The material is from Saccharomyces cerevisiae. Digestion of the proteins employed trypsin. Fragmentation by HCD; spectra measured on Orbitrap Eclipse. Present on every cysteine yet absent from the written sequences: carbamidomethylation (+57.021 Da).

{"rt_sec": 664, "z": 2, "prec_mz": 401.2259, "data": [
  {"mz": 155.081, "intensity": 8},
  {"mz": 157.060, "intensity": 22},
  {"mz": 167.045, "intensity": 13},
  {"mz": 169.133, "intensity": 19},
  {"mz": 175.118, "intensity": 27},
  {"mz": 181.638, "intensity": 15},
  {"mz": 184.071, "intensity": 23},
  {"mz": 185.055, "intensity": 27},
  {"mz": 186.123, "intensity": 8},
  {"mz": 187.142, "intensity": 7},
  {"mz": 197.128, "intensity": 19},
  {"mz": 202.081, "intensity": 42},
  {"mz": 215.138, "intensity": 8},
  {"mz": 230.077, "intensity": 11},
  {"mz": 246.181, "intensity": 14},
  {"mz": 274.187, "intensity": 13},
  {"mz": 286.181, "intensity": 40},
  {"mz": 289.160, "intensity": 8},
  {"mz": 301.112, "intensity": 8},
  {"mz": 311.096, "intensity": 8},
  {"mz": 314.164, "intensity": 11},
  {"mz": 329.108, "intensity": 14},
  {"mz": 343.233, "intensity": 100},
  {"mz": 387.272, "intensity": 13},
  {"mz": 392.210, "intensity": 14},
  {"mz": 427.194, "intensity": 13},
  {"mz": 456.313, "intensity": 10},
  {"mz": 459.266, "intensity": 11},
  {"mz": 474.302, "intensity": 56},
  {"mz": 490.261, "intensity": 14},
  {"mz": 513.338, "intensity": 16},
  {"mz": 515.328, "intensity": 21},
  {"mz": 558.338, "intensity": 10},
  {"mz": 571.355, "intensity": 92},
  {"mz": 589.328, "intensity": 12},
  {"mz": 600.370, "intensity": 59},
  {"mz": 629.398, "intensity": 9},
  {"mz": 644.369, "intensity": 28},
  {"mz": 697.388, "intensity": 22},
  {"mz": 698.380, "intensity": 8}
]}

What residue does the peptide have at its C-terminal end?
Lysine, K.

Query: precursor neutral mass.
Using (m/z − 1.00728) × 2, the mass is 800.437 Da.

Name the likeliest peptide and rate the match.
1) SNSGLPVK	secure, 99%

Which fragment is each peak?
184.071 (b2-H2O), 185.055 (b2-NH3), 202.081 (b2), 246.181 (y2), 329.108 (b4-NH3), 343.233 (y3), 456.313 (y4), 513.338 (y5), 600.370 (y6), 697.388 (y7-NH3)

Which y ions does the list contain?
y2, y3, y4, y5 and y6.